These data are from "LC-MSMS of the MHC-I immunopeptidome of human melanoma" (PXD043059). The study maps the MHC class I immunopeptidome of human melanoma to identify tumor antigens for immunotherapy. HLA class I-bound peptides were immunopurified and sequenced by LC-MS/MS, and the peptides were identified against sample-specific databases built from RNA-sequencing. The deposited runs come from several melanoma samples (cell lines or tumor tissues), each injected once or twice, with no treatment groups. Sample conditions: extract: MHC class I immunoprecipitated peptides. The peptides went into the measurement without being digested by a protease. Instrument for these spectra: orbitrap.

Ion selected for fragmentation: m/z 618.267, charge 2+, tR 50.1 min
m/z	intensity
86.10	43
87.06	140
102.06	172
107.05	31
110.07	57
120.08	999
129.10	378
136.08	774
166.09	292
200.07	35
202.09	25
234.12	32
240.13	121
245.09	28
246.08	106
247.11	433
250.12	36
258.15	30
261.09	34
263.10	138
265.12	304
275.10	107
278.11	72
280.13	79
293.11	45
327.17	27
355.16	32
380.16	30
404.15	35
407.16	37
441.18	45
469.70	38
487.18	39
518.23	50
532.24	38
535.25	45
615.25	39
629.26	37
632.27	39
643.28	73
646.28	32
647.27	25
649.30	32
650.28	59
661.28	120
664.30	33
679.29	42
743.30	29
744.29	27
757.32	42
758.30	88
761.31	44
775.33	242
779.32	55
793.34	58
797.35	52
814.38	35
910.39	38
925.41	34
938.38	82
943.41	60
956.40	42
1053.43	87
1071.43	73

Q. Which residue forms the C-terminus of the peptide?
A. F, phenylalanine.

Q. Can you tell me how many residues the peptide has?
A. Peptide length = 9 residues.

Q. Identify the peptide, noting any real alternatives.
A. {"EYEKENYNF": "secure"}

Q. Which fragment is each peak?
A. immonium F at 120.08; immonium Y at 136.08; a2 at 265.12; y1 at 166.09; b6-H2O at 775.33; a1 at 102.06; immonium N at 87.06; y2-NH3 at 263.10; internal EK-H2O at 240.13; b5-H2O at 661.28; b2-H2O at 275.10; b8-NH3 at 1053.43; b7-H2O at 938.38; y2 at 280.13; internal NY at 278.11; y7 at 943.41; b6 at 793.34; y6-NH3 at 797.35; internal KENY at 535.25; b2 at 293.11; b7 at 956.40; b5 at 679.29; b7-H2O²⁺ at 469.70; b4-H2O at 532.24; internal ENY at 407.16; internal NY-CO at 250.12; b3-H2O at 404.15; y6 at 814.38; y7-H2O at 925.41; internal EK at 258.15

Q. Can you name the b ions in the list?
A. b2, b5, b6 and b7.

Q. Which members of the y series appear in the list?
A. y1, y2, y6 and y7.

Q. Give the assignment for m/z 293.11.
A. The signal at m/z 293.11 is annotated b2: the first 2 residues (EY), charge 1+.